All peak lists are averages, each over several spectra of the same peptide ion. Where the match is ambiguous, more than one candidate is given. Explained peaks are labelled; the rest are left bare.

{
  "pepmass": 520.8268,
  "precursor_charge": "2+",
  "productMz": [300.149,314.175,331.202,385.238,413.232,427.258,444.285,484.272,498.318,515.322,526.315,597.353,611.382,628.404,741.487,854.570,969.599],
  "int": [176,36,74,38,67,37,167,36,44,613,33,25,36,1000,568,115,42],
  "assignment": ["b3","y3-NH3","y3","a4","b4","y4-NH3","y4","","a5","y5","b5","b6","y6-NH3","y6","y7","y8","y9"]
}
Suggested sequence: ADLLLALGVR
Conf.: 99%
Formula: C47H85N13O13 | Share of listed intensity explained: 99% | Residues whose order the peaks leave open: G8-R10

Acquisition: Biological source: Zea mays. Ions fragmented via CID.